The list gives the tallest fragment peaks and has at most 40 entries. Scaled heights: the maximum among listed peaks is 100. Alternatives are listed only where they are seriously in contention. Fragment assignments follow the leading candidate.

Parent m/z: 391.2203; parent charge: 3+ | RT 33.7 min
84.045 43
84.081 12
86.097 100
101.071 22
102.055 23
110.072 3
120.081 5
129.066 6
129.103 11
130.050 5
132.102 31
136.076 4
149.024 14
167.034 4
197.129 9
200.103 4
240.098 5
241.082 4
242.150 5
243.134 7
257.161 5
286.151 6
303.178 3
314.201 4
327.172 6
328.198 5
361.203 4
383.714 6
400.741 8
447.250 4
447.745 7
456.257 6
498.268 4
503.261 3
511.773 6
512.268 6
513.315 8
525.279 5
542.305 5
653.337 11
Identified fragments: imm. E-H2O = 84.05, imm. K-NH3 = 84.08, imm. L/I = 86.10, imm. Q = 101.07, imm. E = 102.06, y1 = 132.10, internal QL = 242.15, y2-H2O = 243.13, internal KQ = 257.16, b2 = 286.15, b5^2+ = 328.20, b6-NH3^2+ = 383.71, b7-H2O^2+ = 447.25, b7-NH3^2+ = 447.75, b7^2+ = 456.26, internal QLQQ = 498.27, b8-H2O^2+ = 511.77, b8-NH3^2+ = 512.27, b4-NH3 = 525.28, b4 = 542.31
Proposed sequence: REKQLQQEL (very strong)
Modified residues: none | Chemical formula: C49H86N16O17 | Calculated monoisotopic mass: 1170.6357 Da | Explained intensity: 72% | Bond coverage: 5 of 8 | From protein: Histone deacetylase 9 (HDAC9, Q9UKV0) | Protein positions: 42-50 | Measured neutral mass: 1170.639 Da | Order taken from the database: R1-E2, K3-Q4

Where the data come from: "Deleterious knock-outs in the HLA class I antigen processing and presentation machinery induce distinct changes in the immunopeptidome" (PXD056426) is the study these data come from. Species of origin: Homo sapiens. Protease treatment was omitted before the peptides were measured. Data were collected with HCD fragmentation on Q Exactive HF.